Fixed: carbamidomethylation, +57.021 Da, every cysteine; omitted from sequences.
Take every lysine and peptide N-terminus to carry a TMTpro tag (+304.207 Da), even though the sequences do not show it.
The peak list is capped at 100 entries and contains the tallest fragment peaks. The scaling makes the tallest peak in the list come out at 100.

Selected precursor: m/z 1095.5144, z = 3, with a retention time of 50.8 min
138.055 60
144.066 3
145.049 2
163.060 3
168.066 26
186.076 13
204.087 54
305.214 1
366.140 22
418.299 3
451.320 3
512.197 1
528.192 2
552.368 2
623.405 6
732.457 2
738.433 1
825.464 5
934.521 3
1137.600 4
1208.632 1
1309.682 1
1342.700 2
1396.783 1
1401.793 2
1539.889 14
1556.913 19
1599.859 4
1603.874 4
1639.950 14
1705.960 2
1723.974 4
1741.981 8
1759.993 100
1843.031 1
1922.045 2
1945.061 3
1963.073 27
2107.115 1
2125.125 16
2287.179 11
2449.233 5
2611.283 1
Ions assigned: 451.320: y1, 552.368: y2, 623.405: y3, 738.433: y4, 825.464: y5, 418.299: b1, 732.457: b4, 934.521: b6, 138.055: HexNAc fragment oxonium, 144.066: HexNAc fragment oxonium, 168.066: HexNAc-2H2O oxonium, 186.076: HexNAc-H2O oxonium, 204.087: HexNAc oxonium, 366.140: HexHexNAc oxonium, 512.197: HexHexNAcFuc oxonium, 528.192: Hex2HexNAc oxonium, 1556.913: Y0, 1759.993: Y1, 1963.073: Y2, 2125.125: Y3, 2287.179: Y4, 2449.233: Y5, 305.214: intact tag
Peptide candidates: {"ITN[Glycan:HexNAc3Hex6Fuc1]VSDATK": "90%"}
Chemical formula: C121[13C]14H228N16[15N]4O71; Calculated monoisotopic mass: 3283.5196 Da; Precursor mass error: +0.5 ppm; Matched intensity: 84%; Backbone bonds with an ion: 6 of 8; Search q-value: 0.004; Precursor neutral mass: 3283.521 Da; Residues whose order the peaks leave open: T2-V4

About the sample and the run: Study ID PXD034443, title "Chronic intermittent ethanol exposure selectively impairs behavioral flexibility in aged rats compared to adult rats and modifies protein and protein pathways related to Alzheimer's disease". Sample organism: Rattus norvegicus. Recorded for this sample: material: hippocampus; time: young adult (8 weeks old at start); tmt mix: ethanol gavage and water gavage rats; fraction: 1. enzyme=trypsin. For these measurements the instrument was Q Exactive HF.